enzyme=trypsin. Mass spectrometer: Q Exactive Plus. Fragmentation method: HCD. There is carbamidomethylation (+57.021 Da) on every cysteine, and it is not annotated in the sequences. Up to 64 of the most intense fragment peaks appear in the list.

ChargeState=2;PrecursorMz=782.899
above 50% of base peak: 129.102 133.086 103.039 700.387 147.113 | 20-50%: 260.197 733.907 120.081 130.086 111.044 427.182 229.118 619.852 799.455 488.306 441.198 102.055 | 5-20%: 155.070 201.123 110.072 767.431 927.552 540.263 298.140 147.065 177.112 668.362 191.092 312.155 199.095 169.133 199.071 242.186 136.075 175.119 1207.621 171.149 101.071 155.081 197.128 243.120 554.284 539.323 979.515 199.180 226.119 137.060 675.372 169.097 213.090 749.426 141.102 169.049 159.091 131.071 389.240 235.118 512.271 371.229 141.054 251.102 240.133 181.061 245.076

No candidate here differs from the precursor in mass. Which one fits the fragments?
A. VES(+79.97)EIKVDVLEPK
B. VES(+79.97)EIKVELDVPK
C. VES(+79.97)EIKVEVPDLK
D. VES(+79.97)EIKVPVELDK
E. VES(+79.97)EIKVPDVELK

It is E, VES(+79.97)EIKVPDVELK.

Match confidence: firm, 99%
Marked peaks: 129.102 is y1-H2O; 700.387 is y6; 147.113 is y1; 260.197 is y2; 733.907 is parent-H3PO4^2+; 130.086 is y1-NH3; 427.182 is b4-H3PO4; 229.118 is b2; 619.852 is y11-H3PO4^2+; 799.455 is y7; 488.306 is y4; 441.198 is internal PDVE; 102.055 is Imm-E; 201.123 is a2; 767.431 is b7-H3PO4; 927.552 is y8; 540.263 is b5-H3PO4; 298.140 is b3-H3PO4; 668.362 is b6-H3PO4; 312.155 is internal VPD; 169.133 is internal VP-CO; 242.186 is y2-H2O; 1207.621 is b11-H3PO4; 197.128 is internal VP; 554.284 is internal PDVEL; 979.515 is b9-H3PO4; 389.240 is y3; 371.229 is y3-H2O